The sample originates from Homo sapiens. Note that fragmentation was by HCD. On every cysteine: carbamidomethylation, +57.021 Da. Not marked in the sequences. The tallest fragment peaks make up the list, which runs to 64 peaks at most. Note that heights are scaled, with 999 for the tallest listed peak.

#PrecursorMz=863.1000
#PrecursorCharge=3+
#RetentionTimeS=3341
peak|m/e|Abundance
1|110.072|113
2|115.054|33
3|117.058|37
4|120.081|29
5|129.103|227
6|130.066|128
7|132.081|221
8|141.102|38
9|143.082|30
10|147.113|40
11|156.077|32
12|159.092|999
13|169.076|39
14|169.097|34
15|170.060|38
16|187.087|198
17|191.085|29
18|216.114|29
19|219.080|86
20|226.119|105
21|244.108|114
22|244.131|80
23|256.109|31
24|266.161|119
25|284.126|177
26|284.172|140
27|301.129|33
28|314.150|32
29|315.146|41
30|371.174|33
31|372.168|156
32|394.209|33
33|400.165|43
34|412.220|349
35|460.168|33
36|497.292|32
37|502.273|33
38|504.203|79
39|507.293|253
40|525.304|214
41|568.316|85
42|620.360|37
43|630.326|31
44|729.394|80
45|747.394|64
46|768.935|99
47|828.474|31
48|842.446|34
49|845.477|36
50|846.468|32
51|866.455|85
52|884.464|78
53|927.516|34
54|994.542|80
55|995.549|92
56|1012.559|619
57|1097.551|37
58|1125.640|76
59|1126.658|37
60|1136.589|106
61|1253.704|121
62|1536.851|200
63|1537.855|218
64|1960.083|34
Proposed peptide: GWGGCTVSM(+15.99)VPADKLPSFLANVHK [good]
Mass error: +2.3 ppm; Intensity explained: 62%; Bond coverage: 9 of 23; From protein: N-acetylgalactosamine kinase (GALK2, Q01415); Protein positions: 403-426
Peak labels: 147.113 [y1 +K]; 284.172 [y2 +H]; 568.316 [y5 +ANV]; 828.474 [y7 +FL]; 1012.559 [y9 +PS]; 1125.640 [y10 +L]; 1536.851 [y14]; 768.935 [y14^2]; 244.108 [b2 +GW]; 301.129 [b3 +G]; 129.103 [y1-H2O]; 266.161 [y2-H2O]; 994.542 [y9-H2O]; 216.114 [a2]; 141.102 [int PA-CO]; 169.097 [int PA]; 244.131 [int DK]; 284.126 [int PAD]; 412.220 [int PADK]; 525.304 [int PADKL]; 630.326 [int PSFLAN]; 110.072 [immonium H]; 120.081 [immonium F]; 159.092 [immonium W]; 995.549 [y9-H2O isotope]; 1537.855 [y14 isotope]